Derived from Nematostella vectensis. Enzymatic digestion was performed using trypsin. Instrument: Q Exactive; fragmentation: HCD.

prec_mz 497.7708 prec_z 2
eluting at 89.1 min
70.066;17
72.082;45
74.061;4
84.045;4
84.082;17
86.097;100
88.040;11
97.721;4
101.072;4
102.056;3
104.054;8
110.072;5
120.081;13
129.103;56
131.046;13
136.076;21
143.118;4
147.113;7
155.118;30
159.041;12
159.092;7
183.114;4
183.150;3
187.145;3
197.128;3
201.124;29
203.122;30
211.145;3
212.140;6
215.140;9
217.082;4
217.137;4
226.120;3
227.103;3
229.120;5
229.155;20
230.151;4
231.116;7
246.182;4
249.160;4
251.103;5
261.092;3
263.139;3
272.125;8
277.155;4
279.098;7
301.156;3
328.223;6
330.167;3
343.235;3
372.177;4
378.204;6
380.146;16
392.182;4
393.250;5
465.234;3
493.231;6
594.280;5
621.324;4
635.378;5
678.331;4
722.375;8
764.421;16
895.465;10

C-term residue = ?
It is lysine (K).

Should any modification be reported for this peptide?
No, nothing to report.

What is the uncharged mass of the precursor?
Take the m/z, subtract 1.00728, multiply what remains by 2, and you get 993.527 Da.

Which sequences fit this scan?
1) VMELEFVK (prob. 99%)

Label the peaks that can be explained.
[(72.08, "V immonium"), (84.05, "E-H2O immonium"), (84.08, "K-NH3 immonium"), (86.10, "L/I immonium"), (102.06, "E immonium"), (104.05, "M immonium"), (120.08, "F immonium"), (129.10, "y(1)-H2O+"), (147.11, "y(1)+"), (203.12, "a(2)+"), (229.16, "y(2)-NH3+"), (231.12, "b(2)+"), (246.18, "y(2)+"), (261.09, "int(ME)"), (372.18, "int(ELE)"), (393.25, "y(3)+"), (635.38, "y(5)+"), (764.42, "y(6)+"), (895.47, "y(7)+")]

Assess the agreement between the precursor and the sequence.
From the calculated m/z, 497.7675, an error of +6.6 ppm follows.

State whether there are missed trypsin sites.
There are none.

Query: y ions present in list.
y1, y2, y3, y5, y6 and y7.